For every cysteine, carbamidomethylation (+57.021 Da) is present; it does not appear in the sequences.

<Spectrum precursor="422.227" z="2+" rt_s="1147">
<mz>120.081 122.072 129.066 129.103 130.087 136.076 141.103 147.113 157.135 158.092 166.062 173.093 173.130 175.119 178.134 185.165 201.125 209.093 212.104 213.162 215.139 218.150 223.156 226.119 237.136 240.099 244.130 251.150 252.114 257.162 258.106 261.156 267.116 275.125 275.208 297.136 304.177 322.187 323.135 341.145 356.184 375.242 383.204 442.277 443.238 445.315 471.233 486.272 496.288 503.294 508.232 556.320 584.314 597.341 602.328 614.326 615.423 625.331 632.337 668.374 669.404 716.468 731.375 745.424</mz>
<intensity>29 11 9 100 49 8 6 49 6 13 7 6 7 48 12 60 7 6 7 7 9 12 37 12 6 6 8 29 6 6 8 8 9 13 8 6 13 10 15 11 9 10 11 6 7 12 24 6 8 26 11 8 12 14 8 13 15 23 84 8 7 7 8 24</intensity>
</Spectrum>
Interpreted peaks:
147.11: y1 +K
261.16: y2 +N
251.15: b2 +HL
322.19: b3 +A
129.10: y1-18
130.09: y1-17
244.13: y2-17
304.18: b3-18
223.16: a2
120.08: immonium F
First choice: HLAFNNK
How sure: probable
Alternative assignments: none
Modified residues: none | Formula: C38H58N12O10 | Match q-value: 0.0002 | Protein match: Zinc metalloprotease (ecfE, B4F263) | Protein positions: 85-91 | Protein's organism: Proteus mirabilis

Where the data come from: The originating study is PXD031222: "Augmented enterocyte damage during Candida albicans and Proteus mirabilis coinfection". The study covers Candida albicans and Proteus mirabilis HI4320. Sample conditions: strain: HI4320; medium: KBM cell culture medium; treatment: none (unconditioned medium); time: 5 h. Enzymatic digestion was performed using trypsin. The mass spectrometer used for acquisition was Q Exactive HF.